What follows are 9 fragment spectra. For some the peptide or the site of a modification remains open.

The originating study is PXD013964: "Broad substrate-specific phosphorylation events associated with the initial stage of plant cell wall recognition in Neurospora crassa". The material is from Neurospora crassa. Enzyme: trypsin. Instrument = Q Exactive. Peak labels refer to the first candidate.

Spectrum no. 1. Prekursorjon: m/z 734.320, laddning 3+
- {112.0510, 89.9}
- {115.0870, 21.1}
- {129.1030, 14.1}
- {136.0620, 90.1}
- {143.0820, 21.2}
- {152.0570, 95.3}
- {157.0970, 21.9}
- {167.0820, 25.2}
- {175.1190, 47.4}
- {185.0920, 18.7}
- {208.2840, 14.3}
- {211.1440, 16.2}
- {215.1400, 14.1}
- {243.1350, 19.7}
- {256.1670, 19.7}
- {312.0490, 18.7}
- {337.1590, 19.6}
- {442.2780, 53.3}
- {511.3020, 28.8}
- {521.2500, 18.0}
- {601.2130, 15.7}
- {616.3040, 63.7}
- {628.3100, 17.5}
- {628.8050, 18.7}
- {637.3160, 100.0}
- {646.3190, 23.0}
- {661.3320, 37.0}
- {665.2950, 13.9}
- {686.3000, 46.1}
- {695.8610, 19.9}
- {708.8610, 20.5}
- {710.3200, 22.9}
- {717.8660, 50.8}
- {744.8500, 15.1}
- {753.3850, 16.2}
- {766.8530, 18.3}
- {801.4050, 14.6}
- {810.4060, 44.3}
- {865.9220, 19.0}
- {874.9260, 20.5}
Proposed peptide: none found
Observed mass: 2199.938 Da

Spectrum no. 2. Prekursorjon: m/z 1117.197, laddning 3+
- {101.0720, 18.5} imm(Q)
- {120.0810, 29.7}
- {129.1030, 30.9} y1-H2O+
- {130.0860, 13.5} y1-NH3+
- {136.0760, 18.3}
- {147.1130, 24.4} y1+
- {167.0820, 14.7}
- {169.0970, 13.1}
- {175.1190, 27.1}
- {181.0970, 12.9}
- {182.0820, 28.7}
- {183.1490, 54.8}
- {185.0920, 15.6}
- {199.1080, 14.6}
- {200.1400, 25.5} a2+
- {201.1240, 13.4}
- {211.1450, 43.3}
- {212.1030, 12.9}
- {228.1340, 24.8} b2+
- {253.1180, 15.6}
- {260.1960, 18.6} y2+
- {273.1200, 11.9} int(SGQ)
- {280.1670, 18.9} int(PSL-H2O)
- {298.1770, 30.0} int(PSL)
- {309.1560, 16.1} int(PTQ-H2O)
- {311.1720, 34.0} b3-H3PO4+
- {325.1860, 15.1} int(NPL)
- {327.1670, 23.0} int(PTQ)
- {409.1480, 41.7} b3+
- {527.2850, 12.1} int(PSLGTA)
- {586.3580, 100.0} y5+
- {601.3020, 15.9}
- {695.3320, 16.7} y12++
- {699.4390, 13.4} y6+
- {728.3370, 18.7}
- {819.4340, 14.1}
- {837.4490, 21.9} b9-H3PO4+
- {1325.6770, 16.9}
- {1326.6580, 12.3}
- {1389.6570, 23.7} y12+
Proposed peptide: NIT[+79.9663]PSLGTAPIMSGQNPLSPTDDDM[+15.9949]LPTQLK at M+1
Match confidence: 85%
Competing matches: nothing close
Modifications: phosphorylation on T3 and oxidation on M25
Theoretical neutral mass: 3347.5666 Da
Intensity explained: 58%
Species: Neurospora crassa
Observed mass: 3348.569 Da (M+1 peak)

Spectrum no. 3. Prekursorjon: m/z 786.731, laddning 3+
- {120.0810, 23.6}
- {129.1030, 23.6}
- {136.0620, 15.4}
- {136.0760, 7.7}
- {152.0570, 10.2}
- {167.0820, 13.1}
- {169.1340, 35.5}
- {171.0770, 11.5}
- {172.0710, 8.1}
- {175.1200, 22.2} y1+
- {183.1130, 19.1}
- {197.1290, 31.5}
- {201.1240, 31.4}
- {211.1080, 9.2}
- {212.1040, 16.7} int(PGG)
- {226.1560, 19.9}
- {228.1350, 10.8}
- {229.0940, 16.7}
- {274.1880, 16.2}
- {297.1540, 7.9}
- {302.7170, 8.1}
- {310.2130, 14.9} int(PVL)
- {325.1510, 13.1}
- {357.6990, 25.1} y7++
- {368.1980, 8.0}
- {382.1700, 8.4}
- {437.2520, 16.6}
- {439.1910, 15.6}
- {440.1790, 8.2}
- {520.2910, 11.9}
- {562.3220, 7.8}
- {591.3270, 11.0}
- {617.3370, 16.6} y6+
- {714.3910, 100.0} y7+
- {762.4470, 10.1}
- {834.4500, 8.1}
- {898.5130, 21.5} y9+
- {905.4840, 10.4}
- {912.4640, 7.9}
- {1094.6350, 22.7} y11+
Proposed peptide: KTSLSTTTSSST[+79.9663]PVLAPGGQVTR at M+2
Match confidence: 20%
Competing matches: KTSLS[+79.9663]TTTSSSTPVLAPGGQVTR at M+2 (5%); KTSLSTTTSSS[+79.9663]TPVLAPGGQVTR at M+2 (5%); KTS[+79.9663]LSTTTSSSTPVLAPGGQVTR at M+2 (5%)
Observed mass: 2357.171 Da (M+2 peak)

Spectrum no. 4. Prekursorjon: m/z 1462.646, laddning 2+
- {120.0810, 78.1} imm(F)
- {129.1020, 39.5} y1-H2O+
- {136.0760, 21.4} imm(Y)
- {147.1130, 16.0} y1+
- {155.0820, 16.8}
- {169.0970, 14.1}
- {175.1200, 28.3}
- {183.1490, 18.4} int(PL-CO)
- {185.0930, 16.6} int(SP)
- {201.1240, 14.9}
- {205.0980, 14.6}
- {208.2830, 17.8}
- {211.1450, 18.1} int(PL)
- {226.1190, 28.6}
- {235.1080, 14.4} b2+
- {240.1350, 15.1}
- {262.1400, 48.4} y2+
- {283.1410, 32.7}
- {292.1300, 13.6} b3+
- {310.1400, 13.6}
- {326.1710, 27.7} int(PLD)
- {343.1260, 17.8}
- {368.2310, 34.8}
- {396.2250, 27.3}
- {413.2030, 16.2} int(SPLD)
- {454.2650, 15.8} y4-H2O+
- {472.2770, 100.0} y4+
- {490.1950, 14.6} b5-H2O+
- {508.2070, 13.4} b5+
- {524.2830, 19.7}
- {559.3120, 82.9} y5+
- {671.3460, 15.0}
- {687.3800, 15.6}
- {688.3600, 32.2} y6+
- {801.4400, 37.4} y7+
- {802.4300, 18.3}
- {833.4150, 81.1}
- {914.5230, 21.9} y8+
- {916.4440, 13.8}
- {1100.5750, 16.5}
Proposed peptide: FSGTDLEYS[+79.9663]DDELGEDGVLLESPLDK at M+1
Match confidence: 45%
Competing matches: FSGTDLEY[+79.9663]SDDELGEDGVLLESPLDK at M+1 (45%)
Species: Neurospora crassa
Observed mass: 2923.277 Da (M+1 peak)

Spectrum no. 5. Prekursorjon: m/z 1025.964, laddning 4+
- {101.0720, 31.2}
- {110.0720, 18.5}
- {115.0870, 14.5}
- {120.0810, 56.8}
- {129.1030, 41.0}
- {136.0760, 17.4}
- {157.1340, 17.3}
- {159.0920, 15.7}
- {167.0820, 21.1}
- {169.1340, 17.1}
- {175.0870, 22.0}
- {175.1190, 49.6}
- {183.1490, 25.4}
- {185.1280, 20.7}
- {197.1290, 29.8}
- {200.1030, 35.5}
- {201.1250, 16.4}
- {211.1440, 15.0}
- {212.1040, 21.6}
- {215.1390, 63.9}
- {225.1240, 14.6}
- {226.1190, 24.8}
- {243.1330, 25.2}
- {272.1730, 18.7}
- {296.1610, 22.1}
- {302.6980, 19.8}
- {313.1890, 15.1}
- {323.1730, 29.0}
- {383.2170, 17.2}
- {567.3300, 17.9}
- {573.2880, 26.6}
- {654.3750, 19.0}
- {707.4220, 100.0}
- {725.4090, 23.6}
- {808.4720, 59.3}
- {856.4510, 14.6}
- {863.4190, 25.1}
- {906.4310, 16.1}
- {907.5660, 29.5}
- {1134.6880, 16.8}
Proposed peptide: unidentified
Observed mass: 4099.827 Da

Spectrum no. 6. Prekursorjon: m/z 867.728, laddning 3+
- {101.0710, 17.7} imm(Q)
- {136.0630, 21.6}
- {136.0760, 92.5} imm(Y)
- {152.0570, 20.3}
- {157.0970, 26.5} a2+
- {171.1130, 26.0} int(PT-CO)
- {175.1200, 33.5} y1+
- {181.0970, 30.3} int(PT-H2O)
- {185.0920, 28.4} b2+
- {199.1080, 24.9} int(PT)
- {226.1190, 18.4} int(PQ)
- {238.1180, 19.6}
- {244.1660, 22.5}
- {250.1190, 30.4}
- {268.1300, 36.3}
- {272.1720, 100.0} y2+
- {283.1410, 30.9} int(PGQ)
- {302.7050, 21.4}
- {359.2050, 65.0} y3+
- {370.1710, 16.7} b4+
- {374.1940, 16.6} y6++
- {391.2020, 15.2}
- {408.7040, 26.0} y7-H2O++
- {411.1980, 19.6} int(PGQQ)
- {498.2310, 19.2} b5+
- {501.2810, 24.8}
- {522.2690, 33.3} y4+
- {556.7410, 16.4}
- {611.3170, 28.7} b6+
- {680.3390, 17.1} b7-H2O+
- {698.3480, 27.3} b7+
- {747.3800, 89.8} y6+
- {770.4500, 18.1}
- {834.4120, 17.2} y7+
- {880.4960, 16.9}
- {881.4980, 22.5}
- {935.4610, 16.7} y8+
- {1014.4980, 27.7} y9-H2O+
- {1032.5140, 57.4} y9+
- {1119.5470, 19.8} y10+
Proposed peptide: SPGQQLSPTS[+79.9663]PTGYSPTSPQYSPR at M+1
Match confidence: 65%
Competing matches: SPGQQLSPT[+79.9663]SPTGYSPTSPQYSPR at M+1 (10%); SPGQQLSPTSPT[+79.9663]GYSPTSPQYSPR at M+1 (10%); SPGQQLS[+79.9663]PTSPTGYSPTSPQYSPR at M+1 (5%)
Species: Neurospora crassa
Observed mass: 2600.162 Da (M+1 peak)

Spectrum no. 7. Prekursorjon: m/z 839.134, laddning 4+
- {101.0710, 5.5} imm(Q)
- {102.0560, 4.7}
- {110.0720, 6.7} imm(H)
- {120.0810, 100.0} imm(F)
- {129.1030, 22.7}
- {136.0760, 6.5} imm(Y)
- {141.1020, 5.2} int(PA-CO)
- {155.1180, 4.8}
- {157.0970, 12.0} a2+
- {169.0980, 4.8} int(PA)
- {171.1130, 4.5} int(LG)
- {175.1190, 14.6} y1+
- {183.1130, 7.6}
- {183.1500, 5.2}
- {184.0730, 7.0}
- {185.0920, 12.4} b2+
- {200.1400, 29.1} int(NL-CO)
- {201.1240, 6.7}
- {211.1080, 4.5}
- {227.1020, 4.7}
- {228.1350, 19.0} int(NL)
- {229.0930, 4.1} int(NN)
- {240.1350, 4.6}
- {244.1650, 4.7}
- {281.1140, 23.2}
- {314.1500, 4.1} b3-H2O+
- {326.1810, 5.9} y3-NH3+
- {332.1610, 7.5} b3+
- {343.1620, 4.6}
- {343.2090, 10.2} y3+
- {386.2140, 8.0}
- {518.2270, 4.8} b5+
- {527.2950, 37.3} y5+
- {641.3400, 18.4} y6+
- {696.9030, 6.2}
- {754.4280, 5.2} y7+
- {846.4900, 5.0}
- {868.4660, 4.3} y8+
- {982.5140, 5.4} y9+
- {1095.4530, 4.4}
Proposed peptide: SPFADGTSNGSYDHLALGGNLS[+79.9663]QNNLNPSPAR at M+2
Match confidence: 30%
Competing matches: SPFADGTS[+79.9663]NGSYDHLALGGNLSQNNLNPSPAR at M+2 (20%); SPFADGTSNGS[+79.9663]YDHLALGGNLSQNNLNPSPAR at M+2 (20%); SPFADGT[+79.9663]SNGSYDHLALGGNLSQNNLNPSPAR at M+2 (10%)
Observed mass: 3352.507 Da (M+2 peak)

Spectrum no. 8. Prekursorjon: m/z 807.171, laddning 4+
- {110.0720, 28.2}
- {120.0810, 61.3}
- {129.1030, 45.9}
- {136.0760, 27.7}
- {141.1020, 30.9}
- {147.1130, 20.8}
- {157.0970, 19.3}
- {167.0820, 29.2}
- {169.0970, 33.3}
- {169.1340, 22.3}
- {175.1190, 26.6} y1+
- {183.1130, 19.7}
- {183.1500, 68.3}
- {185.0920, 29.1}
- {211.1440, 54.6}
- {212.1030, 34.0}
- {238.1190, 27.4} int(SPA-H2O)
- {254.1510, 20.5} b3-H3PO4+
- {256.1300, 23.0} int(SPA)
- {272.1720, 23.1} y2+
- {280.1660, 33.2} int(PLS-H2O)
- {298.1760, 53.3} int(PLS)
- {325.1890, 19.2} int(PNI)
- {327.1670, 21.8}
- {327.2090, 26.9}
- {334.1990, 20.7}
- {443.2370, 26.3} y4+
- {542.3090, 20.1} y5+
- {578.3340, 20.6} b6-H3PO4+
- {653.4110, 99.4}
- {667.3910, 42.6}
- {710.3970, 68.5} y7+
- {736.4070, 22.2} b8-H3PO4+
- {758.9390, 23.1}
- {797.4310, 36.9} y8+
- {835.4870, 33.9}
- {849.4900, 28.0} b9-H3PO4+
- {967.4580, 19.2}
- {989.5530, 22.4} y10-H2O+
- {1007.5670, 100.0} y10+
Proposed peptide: VAT[+79.9663]PNISALPLS[+79.9663]PGSPGIVTAIPLSPAVGNPR at M+2
Match confidence: 40%
Competing matches: VAT[+79.9663]PNISALPLSPGS[+79.9663]PGIVTAIPLSPAVGNPR at M+2 (35%); VAT[+79.9663]PNISALPLSPGSPGIVT[+79.9663]AIPLSPAVGNPR at M+2 (5%)
Observed mass: 3224.655 Da (M+2 peak)

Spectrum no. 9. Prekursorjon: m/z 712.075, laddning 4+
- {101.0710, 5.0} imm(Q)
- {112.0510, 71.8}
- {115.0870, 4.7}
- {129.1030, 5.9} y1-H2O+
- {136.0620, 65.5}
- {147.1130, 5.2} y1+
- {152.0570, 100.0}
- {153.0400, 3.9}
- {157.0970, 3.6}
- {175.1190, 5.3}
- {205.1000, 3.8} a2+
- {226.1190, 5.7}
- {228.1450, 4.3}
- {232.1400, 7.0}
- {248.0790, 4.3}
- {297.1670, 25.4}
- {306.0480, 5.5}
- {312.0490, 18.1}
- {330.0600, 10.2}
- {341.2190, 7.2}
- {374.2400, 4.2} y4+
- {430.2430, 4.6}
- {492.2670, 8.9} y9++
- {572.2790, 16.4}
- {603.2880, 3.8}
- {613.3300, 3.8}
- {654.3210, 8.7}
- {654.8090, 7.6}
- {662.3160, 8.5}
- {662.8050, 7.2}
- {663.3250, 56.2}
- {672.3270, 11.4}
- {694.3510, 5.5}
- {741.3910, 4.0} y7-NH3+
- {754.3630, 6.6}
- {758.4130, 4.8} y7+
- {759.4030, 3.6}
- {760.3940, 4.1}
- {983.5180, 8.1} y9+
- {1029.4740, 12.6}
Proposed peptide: TMTHT[+79.9663]ATSNTNPPPSNQPQQQQGGIK at M+2
Match confidence: 10%
Competing matches: TMTHTATSNT[+79.9663]NPPPSNQPQQQQGGIK at M+2 (10%); T[+79.9663]MTHTATSNTNPPPSNQPQQQQGGIK at M+2 (10%); TMTHTATS[+79.9663]NTNPPPSNQPQQQQGGIK at M+2 (10%)
Observed mass: 2844.271 Da (M+2 peak)